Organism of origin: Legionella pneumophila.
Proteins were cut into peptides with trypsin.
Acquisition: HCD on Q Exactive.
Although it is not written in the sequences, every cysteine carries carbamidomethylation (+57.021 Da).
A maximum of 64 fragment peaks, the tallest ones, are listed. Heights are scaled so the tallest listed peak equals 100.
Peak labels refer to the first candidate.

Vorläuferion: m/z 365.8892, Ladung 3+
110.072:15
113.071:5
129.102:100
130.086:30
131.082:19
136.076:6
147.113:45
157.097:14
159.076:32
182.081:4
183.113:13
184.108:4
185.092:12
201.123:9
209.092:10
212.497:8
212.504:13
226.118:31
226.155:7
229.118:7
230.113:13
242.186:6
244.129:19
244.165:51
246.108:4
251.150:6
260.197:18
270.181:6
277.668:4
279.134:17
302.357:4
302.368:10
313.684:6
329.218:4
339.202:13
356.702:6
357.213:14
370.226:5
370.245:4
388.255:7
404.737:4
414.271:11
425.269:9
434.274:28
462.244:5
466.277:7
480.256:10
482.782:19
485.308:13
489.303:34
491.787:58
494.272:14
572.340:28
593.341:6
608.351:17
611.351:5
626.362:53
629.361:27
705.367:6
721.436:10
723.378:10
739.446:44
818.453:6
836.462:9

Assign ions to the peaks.
110.072 Imm-H; 129.102 y(1)-H2O; 130.086 y(1)-NH3; 147.113 y(1); 201.123 a(2); 229.118 b(2); 230.113 internal-TQ; 242.186 y(2)-H2O; 244.129 internal-DK; 251.150 internal-LH; 260.197 y(2); 313.684 y(5) 2+; 329.218 a(3); 339.202 b(3)-H2O; 357.213 b(3); 370.226 y(6) 2+; 370.245 y(3)-H2O; 388.255 y(3); 425.269 y(7)-H2O 2+; 434.274 y(7) 2+; 480.256 internal-LHTQ; 482.782 y(8)-H2O 2+; 489.303 y(4); 491.787 y(8) 2+; 494.272 internal-DKLH; 608.351 y(5)-H2O; 626.362 y(5); 721.436 y(6)-H2O; 739.446 y(6); 818.453 b(7)-H2O; 836.462 b(7)

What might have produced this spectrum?
IDKLHTQIK [99%]

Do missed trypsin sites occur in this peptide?
1 missed: after K3.

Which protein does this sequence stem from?
CAP domain-containing protein (JBJ86_10960, A0AAN5PKN7), residues 91 to 99; number of other genes with the same peptide: 4.

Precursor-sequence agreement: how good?
Since the calculated m/z is 365.8889, the error works out to +0.9 ppm.

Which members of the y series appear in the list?
y1, y2, y3, y4, y5, y6, y7 and y8.